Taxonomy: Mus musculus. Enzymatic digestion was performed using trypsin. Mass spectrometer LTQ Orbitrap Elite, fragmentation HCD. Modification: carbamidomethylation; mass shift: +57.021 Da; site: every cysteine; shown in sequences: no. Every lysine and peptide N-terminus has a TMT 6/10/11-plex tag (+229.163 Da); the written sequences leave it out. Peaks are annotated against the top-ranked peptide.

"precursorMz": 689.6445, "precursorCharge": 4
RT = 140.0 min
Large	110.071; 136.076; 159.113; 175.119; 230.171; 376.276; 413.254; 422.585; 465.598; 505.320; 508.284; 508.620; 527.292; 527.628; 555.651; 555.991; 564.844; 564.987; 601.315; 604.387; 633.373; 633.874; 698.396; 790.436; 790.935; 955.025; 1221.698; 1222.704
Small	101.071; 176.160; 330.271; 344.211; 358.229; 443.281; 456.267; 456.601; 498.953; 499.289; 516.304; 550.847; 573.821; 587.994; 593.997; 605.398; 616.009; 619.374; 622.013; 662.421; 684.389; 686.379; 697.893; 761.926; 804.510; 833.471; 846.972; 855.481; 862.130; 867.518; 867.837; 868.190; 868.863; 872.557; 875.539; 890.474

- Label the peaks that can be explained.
  230.171 -> whole tag | 505.320 -> y2 | 527.628 -> b11+++ iso1 | 376.276 -> y1 | 527.292 -> b11+++ | 564.844 -> b7++ | 604.387 -> y3 | 508.620 -> b10+++ iso1 | 110.071 -> Imm-H | 422.585 -> b8+++ | 508.284 -> b10+++ | 633.874 -> b8++ iso1 | 790.935 -> b11++ iso1 | 465.598 -> b9+++ | 698.396 -> b9++ iso1 | 633.373 -> b8++ | 601.315 -> b4 | 564.987 -> b12+++ | 790.436 -> b11++ | 697.893 -> b9++ | 804.510 -> y5 | 101.071 -> Imm-Q | 846.972 -> b12++ | 875.539 -> y6 | 593.997 -> b13+++ | 761.926 -> b10++ | 516.304 -> a3

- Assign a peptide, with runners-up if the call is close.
  EGQGLGKHEQGLSTALSVEK
Est. probability: 99%
Also possible: n/a